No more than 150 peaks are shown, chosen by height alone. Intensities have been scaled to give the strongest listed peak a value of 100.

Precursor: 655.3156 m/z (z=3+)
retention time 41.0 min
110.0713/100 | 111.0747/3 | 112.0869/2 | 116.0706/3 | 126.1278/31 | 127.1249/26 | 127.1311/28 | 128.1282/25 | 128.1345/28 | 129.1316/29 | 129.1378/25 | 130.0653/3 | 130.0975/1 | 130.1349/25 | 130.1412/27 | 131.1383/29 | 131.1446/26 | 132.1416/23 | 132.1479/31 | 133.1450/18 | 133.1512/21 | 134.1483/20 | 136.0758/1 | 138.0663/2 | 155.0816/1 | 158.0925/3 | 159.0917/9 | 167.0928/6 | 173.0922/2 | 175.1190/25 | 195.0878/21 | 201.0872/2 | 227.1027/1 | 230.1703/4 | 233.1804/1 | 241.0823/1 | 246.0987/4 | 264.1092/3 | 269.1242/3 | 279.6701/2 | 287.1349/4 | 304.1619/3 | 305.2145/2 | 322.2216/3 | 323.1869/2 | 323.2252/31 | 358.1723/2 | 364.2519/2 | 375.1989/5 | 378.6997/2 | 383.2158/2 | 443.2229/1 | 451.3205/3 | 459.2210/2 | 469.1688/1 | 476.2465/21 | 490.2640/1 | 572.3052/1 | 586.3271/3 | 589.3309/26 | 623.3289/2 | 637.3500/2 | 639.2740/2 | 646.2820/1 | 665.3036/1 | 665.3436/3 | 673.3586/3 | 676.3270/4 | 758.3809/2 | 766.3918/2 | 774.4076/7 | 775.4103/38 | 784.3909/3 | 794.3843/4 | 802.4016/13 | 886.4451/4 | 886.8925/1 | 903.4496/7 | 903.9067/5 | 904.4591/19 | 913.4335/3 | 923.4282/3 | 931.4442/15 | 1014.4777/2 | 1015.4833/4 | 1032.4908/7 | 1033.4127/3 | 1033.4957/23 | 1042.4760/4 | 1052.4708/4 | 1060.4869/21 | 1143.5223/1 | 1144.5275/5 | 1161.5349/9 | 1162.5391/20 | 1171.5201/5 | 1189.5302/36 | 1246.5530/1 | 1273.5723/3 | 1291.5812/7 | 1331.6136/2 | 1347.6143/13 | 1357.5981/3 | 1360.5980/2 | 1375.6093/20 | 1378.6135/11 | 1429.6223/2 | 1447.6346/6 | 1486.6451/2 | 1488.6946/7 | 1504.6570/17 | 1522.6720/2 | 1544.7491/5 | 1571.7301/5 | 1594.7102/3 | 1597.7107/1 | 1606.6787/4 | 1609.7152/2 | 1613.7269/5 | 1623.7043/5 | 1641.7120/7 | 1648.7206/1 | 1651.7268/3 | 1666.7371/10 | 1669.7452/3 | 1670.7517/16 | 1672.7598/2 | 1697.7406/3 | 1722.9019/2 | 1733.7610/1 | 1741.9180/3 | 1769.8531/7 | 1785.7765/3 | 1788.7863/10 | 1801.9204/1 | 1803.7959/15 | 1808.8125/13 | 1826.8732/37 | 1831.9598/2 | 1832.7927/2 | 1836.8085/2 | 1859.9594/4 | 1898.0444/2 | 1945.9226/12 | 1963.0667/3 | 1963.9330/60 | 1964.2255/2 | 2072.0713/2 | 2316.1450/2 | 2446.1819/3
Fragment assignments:
175.1190: y1
304.1619: y2
375.1989: y3
476.2465: y4
589.3309: y5
775.4103: y6
904.4591: y7
1033.4957: y8
1162.5391: y9
1291.5812: y10
1378.6135: y11
1522.6720: y13
586.3271: b3
673.3586: b4
802.4016: b5
931.4442: b6
1060.4869: b7
1189.5302: b8
1375.6093: b9
1488.6946: b10
158.0925: y1-NH3
287.1349: y2-NH3
358.1723: y3-NH3
459.2210: y4-NH3
572.3052: y5-NH3
758.3809: y6-NH3
886.4451: y7-H2O
1015.4833: y8-H2O
1144.5275: y9-H2O
1273.5723: y10-H2O
1360.5980: y11-H2O
1447.6346: y12-H2O
1504.6570: y13-H2O
784.3909: b5-H2O
913.4335: b6-H2O
1042.4760: b7-H2O
1171.5201: b8-H2O
1357.5981: b9-H2O
1571.7301: b11-H2O
774.4076: a5
903.4496: a6
1032.4908: a7
1161.5349: a8
1347.6143: a9
1963.9330: precursor
155.0816: internal TA-H2O
173.0922: internal TA
201.0872: internal AE
110.0713: imm(H)
112.0869: imm(R-NH3)
159.0917: imm(W)
305.2145: whole tag
126.1278: reporter
127.1249: reporter
127.1311: reporter
128.1282: reporter
128.1345: reporter
129.1316: reporter
129.1378: reporter
130.1349: reporter
130.1412: reporter
131.1383: reporter
131.1446: reporter
132.1416: reporter
132.1479: reporter
133.1450: reporter
133.1512: reporter
134.1483: reporter
111.0747: imm(H) 13C
First choice: [+304.2071]-HGSSEEEEWLTAER
Certainty: 0.99
Mods: a TMTpro tag on the N-terminus
Calculated monoisotopic mass: 1962.9244 Da
Mass error: +0.3 ppm
Explained intensity: 75%
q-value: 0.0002
Protein match: ubiquitinyl hydrolase 1 (Usp9x, A0A0G2K2C7)
Protein's organism: Rattus norvegicus
Residues whose order the peaks leave open: G2-S3

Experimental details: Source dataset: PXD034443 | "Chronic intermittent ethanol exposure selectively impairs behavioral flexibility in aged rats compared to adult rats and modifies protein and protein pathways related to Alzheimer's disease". Sample organism: Rattus norvegicus. Sample conditions: material: hippocampus; time: young adult (8 weeks old at start); tmt mix: ethanol gavage and water gavage rats; fraction: 3. Digestion enzyme: trypsin. Which instrument? Q Exactive HF.